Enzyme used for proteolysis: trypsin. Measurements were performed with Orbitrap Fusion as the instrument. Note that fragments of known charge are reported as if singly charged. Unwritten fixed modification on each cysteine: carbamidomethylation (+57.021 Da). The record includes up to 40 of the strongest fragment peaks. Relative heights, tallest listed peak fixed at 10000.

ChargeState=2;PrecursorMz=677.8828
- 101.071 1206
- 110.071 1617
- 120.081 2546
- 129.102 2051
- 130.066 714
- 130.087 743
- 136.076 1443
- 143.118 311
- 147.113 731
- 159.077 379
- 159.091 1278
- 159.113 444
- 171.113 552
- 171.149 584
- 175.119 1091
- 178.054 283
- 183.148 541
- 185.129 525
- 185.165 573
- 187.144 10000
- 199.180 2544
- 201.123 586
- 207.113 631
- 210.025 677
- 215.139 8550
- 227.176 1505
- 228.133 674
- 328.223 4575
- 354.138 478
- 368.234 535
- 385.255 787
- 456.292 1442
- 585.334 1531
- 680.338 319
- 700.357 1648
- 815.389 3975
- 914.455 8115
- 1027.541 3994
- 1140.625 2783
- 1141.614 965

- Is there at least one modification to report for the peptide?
  No modifications to list.

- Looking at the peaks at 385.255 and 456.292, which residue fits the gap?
  The distance between the peaks is 71.037, which fits the residue mass of alanine (A), 71.037.

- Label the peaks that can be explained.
  y1+ +R = 175.119, y3+ +PI = 385.255, y4+ +A = 456.292, y5+ +E = 585.334, y6+ +D = 700.357, y7+ +D = 815.389, y8+ +V = 914.455, y9+ +I = 1027.541, y10+ +L = 1140.625, b2+ +TI = 215.139, b3+ +L = 328.223, a2+ = 187.144, IL-CO internal = 199.180, IL internal = 227.176

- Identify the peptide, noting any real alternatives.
  TILIVDDEAPIR
Estimated probability: 0.99
Not ruled out: -

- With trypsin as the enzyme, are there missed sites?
  Zero.

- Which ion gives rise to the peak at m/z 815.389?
  m/z: 815.389 | Ion: y7+ | Description: the last 7 residues (DDEAPIR), charge 1+

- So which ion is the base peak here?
  m/z 187.144 is due to a2+, that is, the first 2 residues (TI), charge 1+, minus CO.